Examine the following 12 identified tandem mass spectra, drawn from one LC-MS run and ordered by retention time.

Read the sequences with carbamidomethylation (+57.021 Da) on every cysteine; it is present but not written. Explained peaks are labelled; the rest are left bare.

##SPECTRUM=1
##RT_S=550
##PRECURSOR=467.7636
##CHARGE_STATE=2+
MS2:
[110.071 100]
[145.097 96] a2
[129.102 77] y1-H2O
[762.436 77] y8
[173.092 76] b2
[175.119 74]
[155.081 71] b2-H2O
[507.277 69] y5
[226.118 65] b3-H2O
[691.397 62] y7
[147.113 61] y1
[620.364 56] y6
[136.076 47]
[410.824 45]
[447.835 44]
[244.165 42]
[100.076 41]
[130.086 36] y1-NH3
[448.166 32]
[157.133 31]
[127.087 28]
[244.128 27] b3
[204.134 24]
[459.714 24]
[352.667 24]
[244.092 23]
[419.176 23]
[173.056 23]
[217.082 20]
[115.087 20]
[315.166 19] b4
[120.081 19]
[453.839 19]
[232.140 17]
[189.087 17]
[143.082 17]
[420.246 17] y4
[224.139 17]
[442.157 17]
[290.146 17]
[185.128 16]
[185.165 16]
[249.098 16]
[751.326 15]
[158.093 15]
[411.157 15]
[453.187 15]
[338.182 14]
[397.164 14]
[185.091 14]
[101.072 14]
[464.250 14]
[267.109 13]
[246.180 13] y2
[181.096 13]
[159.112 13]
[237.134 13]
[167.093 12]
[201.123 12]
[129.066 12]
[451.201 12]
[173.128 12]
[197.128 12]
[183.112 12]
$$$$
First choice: ATAAISSSVK (99%)
Mass error: -0.5 ppm
Cleavages seen: 7 of 9

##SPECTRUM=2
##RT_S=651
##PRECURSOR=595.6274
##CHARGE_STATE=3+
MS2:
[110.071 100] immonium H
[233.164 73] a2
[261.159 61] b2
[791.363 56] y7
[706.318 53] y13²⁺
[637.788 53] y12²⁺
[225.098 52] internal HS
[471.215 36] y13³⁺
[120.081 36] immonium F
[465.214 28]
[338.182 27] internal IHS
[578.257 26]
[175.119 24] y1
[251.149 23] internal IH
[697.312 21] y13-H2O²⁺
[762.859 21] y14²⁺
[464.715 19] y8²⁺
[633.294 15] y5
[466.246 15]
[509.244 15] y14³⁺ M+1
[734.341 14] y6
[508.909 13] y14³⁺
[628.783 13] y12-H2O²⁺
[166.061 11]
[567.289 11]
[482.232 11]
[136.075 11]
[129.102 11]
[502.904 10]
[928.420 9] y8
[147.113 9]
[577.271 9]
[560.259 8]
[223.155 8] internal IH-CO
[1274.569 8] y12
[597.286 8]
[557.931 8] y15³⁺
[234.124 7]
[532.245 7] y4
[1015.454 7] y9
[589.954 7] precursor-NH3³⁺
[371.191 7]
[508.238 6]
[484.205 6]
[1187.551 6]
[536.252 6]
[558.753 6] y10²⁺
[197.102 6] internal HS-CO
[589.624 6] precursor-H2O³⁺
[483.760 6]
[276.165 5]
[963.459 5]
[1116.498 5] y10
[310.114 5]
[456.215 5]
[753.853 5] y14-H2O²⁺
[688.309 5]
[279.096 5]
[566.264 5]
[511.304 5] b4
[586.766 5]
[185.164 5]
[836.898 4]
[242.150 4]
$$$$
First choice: LFIHSATSHGTTNNER (99%)
Mass error: +0.1 ppm
Cleavages seen: 12 of 15

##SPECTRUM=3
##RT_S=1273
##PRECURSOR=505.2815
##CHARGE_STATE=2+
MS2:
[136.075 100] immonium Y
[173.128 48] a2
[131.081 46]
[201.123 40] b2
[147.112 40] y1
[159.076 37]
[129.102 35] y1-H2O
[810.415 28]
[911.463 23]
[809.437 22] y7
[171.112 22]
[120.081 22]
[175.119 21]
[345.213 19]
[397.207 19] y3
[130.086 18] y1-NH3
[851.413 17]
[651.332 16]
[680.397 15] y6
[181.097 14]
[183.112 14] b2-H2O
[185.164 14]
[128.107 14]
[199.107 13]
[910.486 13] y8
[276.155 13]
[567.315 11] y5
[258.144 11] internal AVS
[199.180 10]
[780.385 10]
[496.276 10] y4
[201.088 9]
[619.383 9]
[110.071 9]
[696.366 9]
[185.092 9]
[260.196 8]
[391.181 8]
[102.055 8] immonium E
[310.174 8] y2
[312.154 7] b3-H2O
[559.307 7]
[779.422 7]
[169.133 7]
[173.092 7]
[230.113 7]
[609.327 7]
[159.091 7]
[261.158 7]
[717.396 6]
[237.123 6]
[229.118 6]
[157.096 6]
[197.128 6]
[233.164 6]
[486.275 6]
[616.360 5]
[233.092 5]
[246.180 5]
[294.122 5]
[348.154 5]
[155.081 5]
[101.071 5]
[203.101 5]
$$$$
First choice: VTELAVSYK (99%)
Mass error: -0.7 ppm
Cleavages seen: 8 of 8

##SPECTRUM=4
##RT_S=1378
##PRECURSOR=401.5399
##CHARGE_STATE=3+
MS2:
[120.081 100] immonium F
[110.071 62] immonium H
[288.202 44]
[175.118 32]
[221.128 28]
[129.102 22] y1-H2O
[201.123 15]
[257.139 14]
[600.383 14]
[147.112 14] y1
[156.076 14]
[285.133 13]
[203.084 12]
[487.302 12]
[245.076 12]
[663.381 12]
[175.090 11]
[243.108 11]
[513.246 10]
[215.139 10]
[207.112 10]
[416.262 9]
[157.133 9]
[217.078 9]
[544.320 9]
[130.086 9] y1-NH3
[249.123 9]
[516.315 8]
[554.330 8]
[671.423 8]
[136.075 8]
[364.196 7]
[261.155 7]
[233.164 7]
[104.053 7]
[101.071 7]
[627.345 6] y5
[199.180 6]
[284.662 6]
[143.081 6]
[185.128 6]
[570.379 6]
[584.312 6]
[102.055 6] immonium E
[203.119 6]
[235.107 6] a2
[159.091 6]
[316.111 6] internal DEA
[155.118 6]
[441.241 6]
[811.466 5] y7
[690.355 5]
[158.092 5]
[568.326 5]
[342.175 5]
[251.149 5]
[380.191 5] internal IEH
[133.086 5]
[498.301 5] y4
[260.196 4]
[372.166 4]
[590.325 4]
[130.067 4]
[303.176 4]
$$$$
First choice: FDEAIEHLTK (90%)
Mass error: -0.0 ppm
Cleavages seen: 4 of 9

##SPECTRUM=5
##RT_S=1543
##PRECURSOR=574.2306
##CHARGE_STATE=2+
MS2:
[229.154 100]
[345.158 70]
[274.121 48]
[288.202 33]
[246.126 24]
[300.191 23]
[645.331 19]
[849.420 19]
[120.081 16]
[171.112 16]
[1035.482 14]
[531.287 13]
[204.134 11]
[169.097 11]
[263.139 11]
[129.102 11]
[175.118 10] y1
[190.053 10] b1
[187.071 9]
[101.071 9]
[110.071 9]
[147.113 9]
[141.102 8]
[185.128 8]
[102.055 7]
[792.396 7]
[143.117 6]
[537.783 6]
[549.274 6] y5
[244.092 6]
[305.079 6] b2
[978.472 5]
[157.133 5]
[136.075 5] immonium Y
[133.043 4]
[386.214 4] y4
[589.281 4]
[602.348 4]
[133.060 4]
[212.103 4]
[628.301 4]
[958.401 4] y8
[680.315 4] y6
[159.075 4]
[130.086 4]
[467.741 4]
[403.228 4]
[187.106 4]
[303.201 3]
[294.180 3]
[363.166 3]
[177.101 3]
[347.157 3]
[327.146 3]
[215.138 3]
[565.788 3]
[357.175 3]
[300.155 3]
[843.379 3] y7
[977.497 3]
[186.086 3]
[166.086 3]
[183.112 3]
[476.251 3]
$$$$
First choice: [+42.0106]-M[+15.9949]DYMYGPGR (90%)
Mass error: -0.7 ppm
Cleavages seen: 6 of 8
Likely also present: LGEGFNGADLR/2 at m/z 574.79, with 171.112 b2, 288.202 y2, 300.155 b3, 357.175 b4, 403.228 y3, 531.287 y5, 645.331 y6, 792.396 y7, 849.420 y8, 1035.482 y10

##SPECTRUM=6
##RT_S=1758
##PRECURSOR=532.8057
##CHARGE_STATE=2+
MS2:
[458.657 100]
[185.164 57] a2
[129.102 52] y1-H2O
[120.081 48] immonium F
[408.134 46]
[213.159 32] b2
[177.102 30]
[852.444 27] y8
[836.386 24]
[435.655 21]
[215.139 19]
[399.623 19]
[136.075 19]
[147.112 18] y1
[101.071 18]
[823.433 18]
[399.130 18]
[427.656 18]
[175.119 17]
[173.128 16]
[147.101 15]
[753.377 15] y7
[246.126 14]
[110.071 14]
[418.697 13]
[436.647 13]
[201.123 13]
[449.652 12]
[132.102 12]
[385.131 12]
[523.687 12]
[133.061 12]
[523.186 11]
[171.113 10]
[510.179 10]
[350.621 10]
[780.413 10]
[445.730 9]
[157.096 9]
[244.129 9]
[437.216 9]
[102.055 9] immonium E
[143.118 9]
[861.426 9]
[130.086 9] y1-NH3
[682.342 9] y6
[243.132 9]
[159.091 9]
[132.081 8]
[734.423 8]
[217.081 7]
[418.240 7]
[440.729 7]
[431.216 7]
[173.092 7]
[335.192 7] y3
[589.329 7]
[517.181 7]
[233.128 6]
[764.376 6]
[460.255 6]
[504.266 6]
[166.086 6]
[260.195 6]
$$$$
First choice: LVVAEFATSK (99%)
Mass error: +5.1 ppm
Cleavages seen: 5 of 9

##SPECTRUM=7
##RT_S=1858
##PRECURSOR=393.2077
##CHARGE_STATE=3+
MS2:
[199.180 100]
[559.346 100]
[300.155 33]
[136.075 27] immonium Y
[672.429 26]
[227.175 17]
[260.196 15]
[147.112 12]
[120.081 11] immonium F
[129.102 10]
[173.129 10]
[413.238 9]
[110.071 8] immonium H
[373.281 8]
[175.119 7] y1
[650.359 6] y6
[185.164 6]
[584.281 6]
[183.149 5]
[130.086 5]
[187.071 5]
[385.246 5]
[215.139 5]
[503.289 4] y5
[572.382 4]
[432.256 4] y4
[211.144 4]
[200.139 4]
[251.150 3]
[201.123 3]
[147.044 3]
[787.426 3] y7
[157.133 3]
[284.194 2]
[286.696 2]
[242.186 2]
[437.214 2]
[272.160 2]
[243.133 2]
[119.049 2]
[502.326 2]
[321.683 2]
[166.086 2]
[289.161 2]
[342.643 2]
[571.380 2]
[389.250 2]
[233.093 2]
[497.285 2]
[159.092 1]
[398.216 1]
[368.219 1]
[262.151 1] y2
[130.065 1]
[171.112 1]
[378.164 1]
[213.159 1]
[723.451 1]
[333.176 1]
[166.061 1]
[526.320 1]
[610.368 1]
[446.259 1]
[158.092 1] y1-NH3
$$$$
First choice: YNIHFAGLSR (90%)
Mass error: -2.3 ppm
Cleavages seen: 6 of 9

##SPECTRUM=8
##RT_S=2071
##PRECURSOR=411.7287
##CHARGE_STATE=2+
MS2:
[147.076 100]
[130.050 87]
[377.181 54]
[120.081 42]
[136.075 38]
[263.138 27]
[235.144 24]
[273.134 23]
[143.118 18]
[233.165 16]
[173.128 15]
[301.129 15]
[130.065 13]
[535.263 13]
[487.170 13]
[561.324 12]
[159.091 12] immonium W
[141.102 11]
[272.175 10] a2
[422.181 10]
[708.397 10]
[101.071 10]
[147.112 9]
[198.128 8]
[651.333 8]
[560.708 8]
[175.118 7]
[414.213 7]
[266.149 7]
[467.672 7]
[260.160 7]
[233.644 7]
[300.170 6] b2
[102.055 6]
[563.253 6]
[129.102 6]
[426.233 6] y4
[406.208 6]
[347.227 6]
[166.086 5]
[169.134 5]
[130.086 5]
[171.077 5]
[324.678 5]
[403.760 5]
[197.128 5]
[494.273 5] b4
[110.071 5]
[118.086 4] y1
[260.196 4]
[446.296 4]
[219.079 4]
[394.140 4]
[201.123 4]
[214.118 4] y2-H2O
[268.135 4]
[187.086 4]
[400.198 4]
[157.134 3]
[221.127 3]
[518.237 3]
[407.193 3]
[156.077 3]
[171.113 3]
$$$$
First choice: IWPPPNV (90%)
Mass error: -0.9 ppm
Cleavages seen: 4 of 6
Likely also present: LFDVSLK/2 at m/z 411.24, with 147.112 y1, 260.196 y2, 347.227 y3, 446.296 y4, 561.324 y5, 708.397 y6

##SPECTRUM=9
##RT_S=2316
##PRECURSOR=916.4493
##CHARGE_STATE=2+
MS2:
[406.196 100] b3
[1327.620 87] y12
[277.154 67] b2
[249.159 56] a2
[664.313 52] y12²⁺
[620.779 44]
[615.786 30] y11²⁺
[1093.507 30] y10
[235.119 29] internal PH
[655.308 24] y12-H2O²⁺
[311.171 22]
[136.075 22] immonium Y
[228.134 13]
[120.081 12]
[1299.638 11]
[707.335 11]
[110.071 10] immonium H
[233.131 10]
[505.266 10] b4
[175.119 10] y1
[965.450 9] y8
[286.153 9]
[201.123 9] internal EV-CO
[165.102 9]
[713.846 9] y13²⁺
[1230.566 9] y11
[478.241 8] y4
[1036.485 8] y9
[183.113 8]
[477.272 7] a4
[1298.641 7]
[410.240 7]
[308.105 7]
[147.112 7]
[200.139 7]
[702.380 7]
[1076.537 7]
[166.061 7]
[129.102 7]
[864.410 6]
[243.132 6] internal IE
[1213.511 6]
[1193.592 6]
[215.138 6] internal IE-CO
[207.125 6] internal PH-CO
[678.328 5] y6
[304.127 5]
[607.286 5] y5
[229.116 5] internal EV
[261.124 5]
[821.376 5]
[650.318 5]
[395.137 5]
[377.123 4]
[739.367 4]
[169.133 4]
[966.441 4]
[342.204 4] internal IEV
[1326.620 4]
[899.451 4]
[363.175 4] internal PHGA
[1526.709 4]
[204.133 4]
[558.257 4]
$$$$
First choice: YIEVPHGATWAEATMR (90%)
Mass error: +6.4 ppm
Cleavages seen: 11 of 15

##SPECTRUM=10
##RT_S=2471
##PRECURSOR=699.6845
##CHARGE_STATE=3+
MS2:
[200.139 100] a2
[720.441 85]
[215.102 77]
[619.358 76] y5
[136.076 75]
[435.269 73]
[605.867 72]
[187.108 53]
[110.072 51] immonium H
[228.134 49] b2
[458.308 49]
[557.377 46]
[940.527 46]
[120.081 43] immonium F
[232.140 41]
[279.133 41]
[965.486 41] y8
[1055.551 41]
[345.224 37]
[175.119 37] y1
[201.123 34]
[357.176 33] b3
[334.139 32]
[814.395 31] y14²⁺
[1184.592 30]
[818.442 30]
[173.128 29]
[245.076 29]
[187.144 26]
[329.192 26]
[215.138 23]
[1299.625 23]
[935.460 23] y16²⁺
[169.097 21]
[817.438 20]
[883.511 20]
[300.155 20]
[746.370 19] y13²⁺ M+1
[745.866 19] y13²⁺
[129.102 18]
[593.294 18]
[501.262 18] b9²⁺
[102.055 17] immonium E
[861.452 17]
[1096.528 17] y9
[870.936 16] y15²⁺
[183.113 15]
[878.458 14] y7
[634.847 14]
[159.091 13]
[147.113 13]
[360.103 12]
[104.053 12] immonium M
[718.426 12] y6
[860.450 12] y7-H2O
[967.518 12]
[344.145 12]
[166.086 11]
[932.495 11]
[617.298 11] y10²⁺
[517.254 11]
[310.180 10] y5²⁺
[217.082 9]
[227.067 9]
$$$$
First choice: NIELHGVTHMSCVPTVFR (99%)
Mass error: +1.0 ppm
Cleavages seen: 11 of 17
Likely also present: VDEDGYYVILGR/2 at m/z 699.85, with 215.102 b2, 232.140 y2, 344.145 b3, 345.224 y3, 458.308 y4, 557.377 y5, 720.441 y6, 940.527 y8, 1055.551 y9, 1184.592 y10, 1299.625 y11

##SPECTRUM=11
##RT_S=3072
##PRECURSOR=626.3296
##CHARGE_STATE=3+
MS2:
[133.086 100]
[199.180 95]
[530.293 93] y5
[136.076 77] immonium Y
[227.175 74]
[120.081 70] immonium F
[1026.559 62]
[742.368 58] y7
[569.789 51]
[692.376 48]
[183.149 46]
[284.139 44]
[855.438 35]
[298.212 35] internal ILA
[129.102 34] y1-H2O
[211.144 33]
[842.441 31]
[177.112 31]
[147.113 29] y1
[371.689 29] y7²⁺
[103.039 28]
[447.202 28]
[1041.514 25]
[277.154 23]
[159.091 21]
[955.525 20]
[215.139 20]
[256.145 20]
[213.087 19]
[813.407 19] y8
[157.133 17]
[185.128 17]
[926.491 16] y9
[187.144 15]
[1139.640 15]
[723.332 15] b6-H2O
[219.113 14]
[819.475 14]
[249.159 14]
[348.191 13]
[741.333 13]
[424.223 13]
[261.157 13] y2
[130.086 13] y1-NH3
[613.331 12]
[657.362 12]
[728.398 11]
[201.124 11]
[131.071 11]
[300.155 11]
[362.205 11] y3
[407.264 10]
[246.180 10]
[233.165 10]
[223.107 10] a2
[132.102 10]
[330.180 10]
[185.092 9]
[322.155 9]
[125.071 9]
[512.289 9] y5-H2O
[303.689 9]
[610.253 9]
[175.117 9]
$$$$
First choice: YSEITFPILAPDPATNK (99%)
Mass error: +2.7 ppm
Cleavages seen: 7 of 16

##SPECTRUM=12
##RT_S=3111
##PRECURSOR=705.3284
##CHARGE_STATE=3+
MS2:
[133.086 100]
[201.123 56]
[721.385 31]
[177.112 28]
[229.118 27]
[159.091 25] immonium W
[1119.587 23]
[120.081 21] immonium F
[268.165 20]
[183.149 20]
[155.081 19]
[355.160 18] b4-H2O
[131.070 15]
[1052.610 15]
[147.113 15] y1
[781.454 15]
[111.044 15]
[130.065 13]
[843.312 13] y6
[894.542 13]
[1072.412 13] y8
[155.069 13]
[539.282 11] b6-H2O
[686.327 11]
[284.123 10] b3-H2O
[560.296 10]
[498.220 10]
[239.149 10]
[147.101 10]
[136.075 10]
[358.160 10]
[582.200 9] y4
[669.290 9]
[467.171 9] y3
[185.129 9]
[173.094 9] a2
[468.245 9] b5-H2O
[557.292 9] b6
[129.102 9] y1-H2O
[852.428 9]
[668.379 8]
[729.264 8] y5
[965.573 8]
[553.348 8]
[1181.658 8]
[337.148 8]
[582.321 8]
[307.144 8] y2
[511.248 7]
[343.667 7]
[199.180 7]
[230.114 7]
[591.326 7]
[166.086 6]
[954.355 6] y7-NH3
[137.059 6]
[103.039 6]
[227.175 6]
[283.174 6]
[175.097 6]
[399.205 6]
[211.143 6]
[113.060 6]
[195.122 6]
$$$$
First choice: EATAIAIWSVTQNFDCCK (90%)
Mass error: +1.2 ppm
Cleavages seen: 8 of 17
Likely also present: QIGINCPIVPGIMPISNYK/3 at m/z 705.38, with 511.248 y4, 686.327 b6, 721.385 y6, 852.428 y7, 1119.587 y10

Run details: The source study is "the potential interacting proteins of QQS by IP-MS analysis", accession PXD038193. The sample analysed here came from Arabidopsis thaliana. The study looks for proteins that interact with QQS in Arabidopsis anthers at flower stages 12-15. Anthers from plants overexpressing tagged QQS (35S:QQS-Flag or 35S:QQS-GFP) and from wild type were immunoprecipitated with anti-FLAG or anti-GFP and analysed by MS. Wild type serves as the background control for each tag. Recorded for this sample: material: anthers; time: flower stage 12-15; genotype: wild type; extract: anti-FLAG immunoprecipitation. The peptides come from proteins digested with trypsin. Instrument: LTQ (fragmentation by HCD).